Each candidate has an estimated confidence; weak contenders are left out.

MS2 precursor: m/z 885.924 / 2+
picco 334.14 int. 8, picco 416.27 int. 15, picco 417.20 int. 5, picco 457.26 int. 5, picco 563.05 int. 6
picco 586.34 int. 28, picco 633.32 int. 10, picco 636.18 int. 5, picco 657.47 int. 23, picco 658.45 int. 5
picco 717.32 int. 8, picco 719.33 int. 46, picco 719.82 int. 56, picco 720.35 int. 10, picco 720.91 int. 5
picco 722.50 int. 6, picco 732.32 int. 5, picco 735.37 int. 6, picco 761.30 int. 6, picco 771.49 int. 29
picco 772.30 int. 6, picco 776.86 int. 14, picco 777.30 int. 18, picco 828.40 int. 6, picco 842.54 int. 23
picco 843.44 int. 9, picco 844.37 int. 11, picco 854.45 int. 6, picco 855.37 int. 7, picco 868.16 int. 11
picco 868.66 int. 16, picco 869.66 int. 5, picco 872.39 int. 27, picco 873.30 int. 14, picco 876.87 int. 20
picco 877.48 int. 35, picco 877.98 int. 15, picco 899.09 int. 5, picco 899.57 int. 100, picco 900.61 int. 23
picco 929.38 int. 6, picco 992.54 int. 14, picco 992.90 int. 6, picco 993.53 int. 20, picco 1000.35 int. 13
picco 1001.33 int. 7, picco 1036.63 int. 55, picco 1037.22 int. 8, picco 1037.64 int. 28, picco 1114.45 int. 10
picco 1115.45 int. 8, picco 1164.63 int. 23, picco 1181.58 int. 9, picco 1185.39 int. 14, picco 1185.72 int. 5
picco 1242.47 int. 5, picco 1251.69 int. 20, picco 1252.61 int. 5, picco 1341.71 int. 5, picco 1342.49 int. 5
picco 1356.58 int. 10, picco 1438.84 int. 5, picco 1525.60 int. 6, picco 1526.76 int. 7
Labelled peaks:
* 416.27 = y4
* 586.34 = y6
* 657.47 = y7
* 771.49 = y8
* 842.54 = y9
* 899.57 = y10
* 1036.63 = y11
* 1164.63 = y12
* 1251.69 = y13
* 719.82 = y15(2+)
* 776.86 = y16(2+)
* 334.14 = b3
* 735.37 = b7
* 872.39 = b8
* 929.38 = b9
* 1000.35 = b10
* 1114.45 = b11
* 1185.39 = b12
* 1242.47 = b13
* 1525.60 = b16
* 717.32 = b7-H2O
* 854.45 = b8-H2O
* 855.37 = b8-NH3
* 844.37 = a8
* 876.87 = precursor-H2O(2+)
* 417.20 = y4 M+1
* 658.45 = y7 M+1
* 772.30 = y8 M+1
* 843.44 = y9 M+1
* 873.30 = b8 M+1
* 900.61 = y10 M+1
* 1001.33 = b10 M+1
* 1115.45 = b11 M+1
* 1252.61 = y13 M+1
* 1526.76 = b16 M+1
Match: FADGESQHGANAGLGIAR
ID confidence: very strong, 99%
PTMs: none
Theoretical neutral mass: 1769.8445 Da
Intensity explained: 65%
Cleavages seen: 13 of 17
Neutral mass: 1769.833 Da
Order not shown by the fragments: F1-A2, G4-E5, G15-I16, A17-R18

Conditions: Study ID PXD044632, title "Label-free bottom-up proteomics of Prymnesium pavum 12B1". The sample was sourced from Prymnesium parvum. Conditions of this sample: strain: 12B1; material: lyophilized cell pellet; extract: tryptic peptides (urea/SDS lysate). Proteins were digested with trypsin. These are CID spectra acquired on Orbitrap Fusion. Fragment masses are of low resolution, good to about 0.5 m/z.